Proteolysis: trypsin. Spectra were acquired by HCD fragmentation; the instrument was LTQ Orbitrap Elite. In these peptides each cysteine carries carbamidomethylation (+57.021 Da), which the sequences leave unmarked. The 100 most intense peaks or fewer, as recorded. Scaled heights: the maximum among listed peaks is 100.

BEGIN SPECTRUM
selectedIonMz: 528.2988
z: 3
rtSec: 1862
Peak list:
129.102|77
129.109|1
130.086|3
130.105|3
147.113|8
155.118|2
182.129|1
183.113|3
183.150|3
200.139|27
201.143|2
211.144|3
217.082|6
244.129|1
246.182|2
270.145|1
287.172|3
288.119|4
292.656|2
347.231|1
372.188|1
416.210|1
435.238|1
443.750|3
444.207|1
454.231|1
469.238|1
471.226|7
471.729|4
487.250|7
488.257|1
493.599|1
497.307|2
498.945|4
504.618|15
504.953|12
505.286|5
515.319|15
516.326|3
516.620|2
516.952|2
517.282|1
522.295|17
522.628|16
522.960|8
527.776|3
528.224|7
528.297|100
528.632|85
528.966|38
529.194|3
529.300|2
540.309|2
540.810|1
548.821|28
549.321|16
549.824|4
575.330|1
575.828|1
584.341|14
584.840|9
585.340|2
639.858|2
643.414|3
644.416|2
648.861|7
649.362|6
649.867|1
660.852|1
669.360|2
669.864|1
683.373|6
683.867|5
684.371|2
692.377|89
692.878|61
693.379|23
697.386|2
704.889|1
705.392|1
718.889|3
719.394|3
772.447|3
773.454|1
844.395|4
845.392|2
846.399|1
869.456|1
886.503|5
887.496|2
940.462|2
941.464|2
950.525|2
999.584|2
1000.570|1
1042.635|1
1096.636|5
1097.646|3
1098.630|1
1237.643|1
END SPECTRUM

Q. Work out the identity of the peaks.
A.
| m/z | ion |
|---|---|
| 147.113 | y1 |
| 246.182 | y2 |
| 347.231 | y3 |
| 515.319 | y5 |
| 643.414 | y6 |
| 886.503 | y8 |
| 443.750 | y8 2+ |
| 999.584 | y9 |
| 1096.636 | y10 |
| 548.821 | y10 2+ |
| 584.341 | y11 2+ |
| 648.861 | y12 2+ |
| 692.377 | y13 2+ |
| 504.618 | y14 3+ |
| 200.139 | b2 |
| 287.172 | b3 |
| 416.210 | b4 |
| 487.250 | b5 |
| 244.129 | b5 2+ |
| 292.656 | b6 2+ |
| 697.386 | b7 |
| 669.360 | b13 2+ |
| 718.889 | b14 2+ |
| 129.102 | y1-H2O |
| 130.086 | y1-NH3 |
| 497.307 | y5-H2O |
| 435.238 | y8-NH3 2+ |
| 540.309 | y10-NH3 2+ |
| 575.330 | y11-H2O 2+ |
| 639.858 | y12-H2O 2+ |
| 683.373 | y13-H2O 2+ |
| 182.129 | b2-H2O |
| 183.113 | b2-NH3 |
| 270.145 | b3-NH3 |
| 469.238 | b5-H2O |
| 522.295 | precursor-H2O 3+ |
| 528.297 | precursor 3+ |
| 183.150 | int. PL-CO |
| 211.144 | int. PL |
| 217.082 | int. SE |
| 288.119 | int. SEA |
| 372.188 | int. NEK |
| 454.231 | int. PLNE |
| 130.105 | y1-H2O 13C |
| 201.143 | b2 13C |
| 488.257 | b5 13C |
| 504.953 | y14 3+ 13C |
| 505.286 | y14 3+ 13C2 |
| 516.326 | y5 13C |
| 522.628 | precursor-H2O 3+ 13C |
| 522.960 | precursor-H2O 3+ 13C2 |
| 528.632 | precursor 3+ 13C |
| 528.966 | precursor 3+ 13C2 |
| 529.300 | precursor 3+ 13C3 |
| 540.810 | y10-NH3 2+ 13C |
| 549.321 | y10 2+ 13C |
| 549.824 | y10 2+ 13C2 |
| 575.828 | y11-H2O 2+ 13C |
| 584.840 | y11 2+ 13C |
| 585.340 | y11 2+ 13C2 |
| 644.416 | y6 13C |
| 649.362 | y12 2+ 13C |
| 649.867 | y12 2+ 13C2 |
| 669.864 | b13 2+ 13C |
| 692.878 | y13 2+ 13C |
| 693.379 | y13 2+ 13C2 |
| 719.394 | b14 2+ 13C |
| 1097.646 | y10 13C |

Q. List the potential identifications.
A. AKSEAPLNEKPATVK, probability 0.99